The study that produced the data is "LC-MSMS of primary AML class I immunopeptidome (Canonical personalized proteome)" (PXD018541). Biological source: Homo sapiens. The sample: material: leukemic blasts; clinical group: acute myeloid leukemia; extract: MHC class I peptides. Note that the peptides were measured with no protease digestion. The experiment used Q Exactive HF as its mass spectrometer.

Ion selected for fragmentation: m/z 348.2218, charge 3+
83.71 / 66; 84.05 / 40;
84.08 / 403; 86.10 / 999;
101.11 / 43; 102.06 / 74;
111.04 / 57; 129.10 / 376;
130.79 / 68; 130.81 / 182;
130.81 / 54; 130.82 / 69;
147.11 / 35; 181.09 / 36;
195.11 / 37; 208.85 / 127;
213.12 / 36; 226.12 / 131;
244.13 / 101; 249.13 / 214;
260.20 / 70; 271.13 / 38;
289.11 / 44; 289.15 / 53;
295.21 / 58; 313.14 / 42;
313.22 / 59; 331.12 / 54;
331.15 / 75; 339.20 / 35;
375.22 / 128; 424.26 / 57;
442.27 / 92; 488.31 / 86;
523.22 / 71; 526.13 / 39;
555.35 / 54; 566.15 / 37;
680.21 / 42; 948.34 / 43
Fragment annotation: 260.20 -> y2 | 375.22 -> y3 | 488.31 -> y4 | 313.22 -> b3 | 442.27 -> b4 | 555.35 -> b5 | 295.21 -> b3-H2O | 424.26 -> b4-H2O | 213.12 -> b4-NH3 2+ | 101.11 -> a1 | 84.05 -> imm(E-H2O) | 84.08 -> imm(K-NH3) | 86.10 -> imm(L/I) | 102.06 -> imm(E)
Proposed peptides: {"KALEILDKI": "99%"}
Formula: C48H87N11O14; Monoisotopic mass: 1041.6434 Da; Share of listed intensity explained: 51%; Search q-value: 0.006; Species: Homo sapiens